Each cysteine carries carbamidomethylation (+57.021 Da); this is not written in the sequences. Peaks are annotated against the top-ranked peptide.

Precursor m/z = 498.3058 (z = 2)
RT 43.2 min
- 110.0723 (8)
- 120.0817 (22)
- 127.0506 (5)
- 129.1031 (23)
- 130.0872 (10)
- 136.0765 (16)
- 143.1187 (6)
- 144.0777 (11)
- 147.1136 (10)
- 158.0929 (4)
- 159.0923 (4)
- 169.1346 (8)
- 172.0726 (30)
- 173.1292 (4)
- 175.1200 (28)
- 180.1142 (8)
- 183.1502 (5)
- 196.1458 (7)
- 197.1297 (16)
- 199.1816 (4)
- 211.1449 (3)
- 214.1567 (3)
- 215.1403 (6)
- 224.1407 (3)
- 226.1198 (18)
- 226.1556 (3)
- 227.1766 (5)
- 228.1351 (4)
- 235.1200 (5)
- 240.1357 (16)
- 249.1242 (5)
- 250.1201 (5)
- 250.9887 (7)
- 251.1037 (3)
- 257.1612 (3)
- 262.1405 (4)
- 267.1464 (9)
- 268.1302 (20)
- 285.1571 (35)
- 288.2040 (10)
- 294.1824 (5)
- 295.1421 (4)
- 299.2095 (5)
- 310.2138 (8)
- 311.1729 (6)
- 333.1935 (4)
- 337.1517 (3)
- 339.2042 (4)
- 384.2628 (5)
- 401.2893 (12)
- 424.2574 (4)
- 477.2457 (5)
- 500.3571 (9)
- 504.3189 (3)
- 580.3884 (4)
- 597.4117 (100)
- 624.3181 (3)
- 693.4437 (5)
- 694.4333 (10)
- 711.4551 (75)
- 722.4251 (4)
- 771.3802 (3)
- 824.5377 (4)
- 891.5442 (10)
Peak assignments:
175.12: y1
288.20: y2
401.29: y3
500.36: y4
597.41: y5
299.21: y5^2+
711.46: y6
824.54: y7
172.07: b2
285.16: b3
158.09: y1-NH3
384.26: y3-NH3
580.39: y5-NH3
694.43: y6-NH3
267.15: b3-H2O
268.13: b3-NH3
144.08: a2
257.16: a3
169.13: PV-CO internal
197.13: PV internal
199.18: LI-CO internal
227.18: LI internal
228.14: LN internal
310.21: PVL internal
311.17: NPV internal
424.26: LNPV internal
Best match: NGLNPVLIR
Chance of being right: 99%
Mass error: +4.7 ppm | Intensity explained: 62% | From protein: Polyunsaturated fatty acid lipoxygenase ALOX15B (ALOX15B, O15296) | Residues: 244-252 | Measured neutral mass: 994.597 Da | Order not fixed by the main ion series: N1-G2

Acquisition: Sample source (organism): Homo sapiens. Fragmentation method: HCD.